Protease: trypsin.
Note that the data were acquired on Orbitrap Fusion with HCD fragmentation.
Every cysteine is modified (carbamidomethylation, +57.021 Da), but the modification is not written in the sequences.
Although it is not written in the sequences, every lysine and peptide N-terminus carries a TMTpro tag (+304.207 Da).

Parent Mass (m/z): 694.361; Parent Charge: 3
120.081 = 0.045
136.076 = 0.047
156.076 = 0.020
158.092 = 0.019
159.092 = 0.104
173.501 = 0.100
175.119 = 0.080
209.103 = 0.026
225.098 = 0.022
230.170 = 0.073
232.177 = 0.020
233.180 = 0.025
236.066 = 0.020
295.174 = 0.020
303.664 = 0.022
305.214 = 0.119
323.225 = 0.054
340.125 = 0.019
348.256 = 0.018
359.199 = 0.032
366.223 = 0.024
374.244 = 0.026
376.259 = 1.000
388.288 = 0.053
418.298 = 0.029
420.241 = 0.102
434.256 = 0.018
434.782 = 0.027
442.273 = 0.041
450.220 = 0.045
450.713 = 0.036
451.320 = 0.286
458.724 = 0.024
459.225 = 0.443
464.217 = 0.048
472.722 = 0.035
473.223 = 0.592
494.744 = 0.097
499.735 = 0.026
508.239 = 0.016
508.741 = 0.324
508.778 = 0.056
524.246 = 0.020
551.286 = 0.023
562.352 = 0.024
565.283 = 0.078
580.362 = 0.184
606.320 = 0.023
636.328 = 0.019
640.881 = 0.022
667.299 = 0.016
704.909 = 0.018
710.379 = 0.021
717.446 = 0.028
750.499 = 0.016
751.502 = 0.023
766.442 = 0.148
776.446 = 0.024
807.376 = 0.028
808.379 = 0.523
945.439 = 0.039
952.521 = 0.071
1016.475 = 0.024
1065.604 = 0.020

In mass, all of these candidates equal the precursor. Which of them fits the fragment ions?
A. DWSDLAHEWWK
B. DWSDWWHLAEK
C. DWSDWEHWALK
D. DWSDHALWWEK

D.

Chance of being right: 0.99
Peak identities:
mz,ion
159.092,imm(W)
209.103,int(HA)
305.214,tag ion
340.125,int(SDH)
420.241,b1
451.320,y1
464.217,b5-H2O²⁺
473.223,b5²⁺
499.735,b6-H2O²⁺
508.741,b6²⁺
562.352,y2-H2O
565.283,b7²⁺
580.362,y2
606.320,b2
766.442,y3
808.379,b4
945.439,b5
952.521,y4
1016.475,b6
1065.604,y5